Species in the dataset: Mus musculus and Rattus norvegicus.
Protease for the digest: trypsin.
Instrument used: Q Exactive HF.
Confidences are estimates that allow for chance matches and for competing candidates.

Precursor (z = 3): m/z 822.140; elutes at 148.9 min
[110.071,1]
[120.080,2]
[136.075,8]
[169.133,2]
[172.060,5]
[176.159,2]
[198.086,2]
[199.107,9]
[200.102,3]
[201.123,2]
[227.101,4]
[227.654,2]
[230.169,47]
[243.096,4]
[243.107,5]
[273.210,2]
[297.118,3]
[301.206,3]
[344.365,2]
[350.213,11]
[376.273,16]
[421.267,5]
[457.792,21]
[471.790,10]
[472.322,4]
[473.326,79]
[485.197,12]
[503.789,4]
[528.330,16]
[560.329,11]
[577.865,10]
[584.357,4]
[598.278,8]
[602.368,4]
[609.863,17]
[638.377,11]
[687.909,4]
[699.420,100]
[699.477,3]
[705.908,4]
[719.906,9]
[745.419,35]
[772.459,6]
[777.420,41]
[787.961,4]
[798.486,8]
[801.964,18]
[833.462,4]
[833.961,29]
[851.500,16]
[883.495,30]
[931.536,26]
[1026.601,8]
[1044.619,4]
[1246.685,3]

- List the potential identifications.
  1) [+229.1629]-K[+229.1629]GM[+15.9949]NTLVGYDLVPEPK[+229.1629] 99%

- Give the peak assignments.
  * 136.075 = Y immonium
* 199.107 = int PE-28
* 227.101 = int PE
* 230.169 = cleaved tag
* 350.213 = y4^2+
* 376.273 = y1
* 473.326 = y2
* 503.789 = b5^2+
* 560.329 = b6^2+
* 584.357 = y3-18
* 602.368 = y3
* 609.863 = b7^2+
* 638.377 = b8^2+
* 699.420 = y4
* 719.906 = b9^2+
* 777.420 = b10^2+
* 798.486 = y5
* 833.961 = b11^2+
* 883.495 = b12^2+
* 1026.601 = y7
* 1246.685 = y9

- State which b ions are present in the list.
  b5, b6, b7, b8, b9, b10, b11 and b12.

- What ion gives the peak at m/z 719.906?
  The peak at m/z 719.906 is b9^2+: the first 9 residues (KGMNTLVGY), charge 2+.

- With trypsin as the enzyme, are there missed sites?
  1; cleavage was missed after K1.